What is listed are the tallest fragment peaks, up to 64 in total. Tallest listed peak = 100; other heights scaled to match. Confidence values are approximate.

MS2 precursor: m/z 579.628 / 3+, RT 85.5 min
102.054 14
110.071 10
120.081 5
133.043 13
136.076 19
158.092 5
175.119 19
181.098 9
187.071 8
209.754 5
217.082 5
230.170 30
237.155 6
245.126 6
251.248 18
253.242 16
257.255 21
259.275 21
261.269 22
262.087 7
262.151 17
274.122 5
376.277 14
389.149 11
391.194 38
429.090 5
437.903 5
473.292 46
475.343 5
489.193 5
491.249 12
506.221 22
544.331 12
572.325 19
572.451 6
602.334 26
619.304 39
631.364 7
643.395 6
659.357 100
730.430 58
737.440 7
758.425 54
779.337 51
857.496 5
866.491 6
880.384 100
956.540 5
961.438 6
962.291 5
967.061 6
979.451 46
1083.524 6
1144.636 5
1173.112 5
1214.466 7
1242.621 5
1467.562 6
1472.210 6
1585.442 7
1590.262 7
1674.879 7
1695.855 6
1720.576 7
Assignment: DK[TMT6plex]EGVVTC[Carbamidomethyl]LDESR
P(correct): 99%
Mods: a TMT 6/10/11-plex tag on K2 and carbamidomethylation on C8
Elemental formula: C68[13C]4H122N19[15N]O27S
Bonds covered: 11 of 12
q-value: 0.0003
Measured neutral mass: 1735.862 Da
Order taken from the database: D1-K2
Interpreted peaks: 102.054: E immonium, 133.043: C(cam) immonium, 158.092: y1-NH3, 175.119: y1, 187.071: int EG, 217.082: int ES, 230.170: whole tag, 245.126: y2-NH3, 262.087: int TC[Carbamidomethyl], 262.151: y2, 274.122: int C[Carbamidomethyl]L, 389.149: int C[Carbamidomethyl]LD, 391.194: y3, 473.292: b2, 489.193: y4-NH3, 506.221: y4, 544.331: int K[TMT6plex]EG, 602.334: b3, 619.304: y5, 631.364: a4, 643.395: int K[TMT6plex]EGV, 659.357: b4, 730.430: a5, 758.425: b5, 779.337: y6, 857.496: b6, 880.384: y7, 961.438: y8-H2O, 979.451: y8

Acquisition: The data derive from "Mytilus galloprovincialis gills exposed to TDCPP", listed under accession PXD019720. This sample is of Mytilus galloprovincialis origin. Conditions of this sample: run type: fraction series; material: gills; mixed conditions: control, solvent control (acetone) and TDCPP 10 µg/L at 7 and 28 days; extract: high pH reversed-phase peptide fraction; fraction: fraction 1. The enzyme used for digestion was trypsin. These spectra were measured on LTQ Orbitrap Elite.